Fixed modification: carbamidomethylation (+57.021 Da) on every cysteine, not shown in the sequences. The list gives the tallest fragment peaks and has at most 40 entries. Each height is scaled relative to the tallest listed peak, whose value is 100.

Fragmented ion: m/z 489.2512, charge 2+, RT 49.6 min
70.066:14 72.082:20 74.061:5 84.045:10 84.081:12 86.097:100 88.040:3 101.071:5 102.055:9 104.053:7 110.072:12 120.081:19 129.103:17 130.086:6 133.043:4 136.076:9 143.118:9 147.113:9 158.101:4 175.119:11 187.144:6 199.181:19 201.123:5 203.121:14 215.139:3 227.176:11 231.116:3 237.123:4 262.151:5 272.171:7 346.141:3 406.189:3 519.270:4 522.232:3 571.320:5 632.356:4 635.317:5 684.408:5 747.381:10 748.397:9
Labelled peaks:
ion	m/z
y1	175.119
y3	406.189
y4	519.270
y5	632.356
y6	747.381
b2	231.116
b3	346.141
a2	203.121
int IL-CO	199.181
int IL	227.176
imm(V)	72.082
imm(L/I)	86.097
imm(D)	88.040
imm(M)	104.053
imm(C(cam))	133.043
Peptide call: MVDILACR
Probability correct: 99%
Alternative assignments: -
Modifications: only the fixed ones | Elemental formula: C40H72N12O12S2 | Precursor error: +4.5 ppm | Bond coverage: 5 of 7 | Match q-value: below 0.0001 | Species: Homo sapiens | Order not fixed by the main ion series: M1-V2, A6-C7

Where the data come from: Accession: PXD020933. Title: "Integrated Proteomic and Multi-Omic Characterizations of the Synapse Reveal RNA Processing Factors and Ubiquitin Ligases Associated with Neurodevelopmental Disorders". Species listed for the study: Homo sapiens and Mus musculus. The sample: strain: hiPSC-derived induced neurons; material: induced neurons; time: 3 weeks; extract: postsynaptic density fraction. Digest: trypsin. The instrument was Q Exactive, and the fragmentation method was HCD.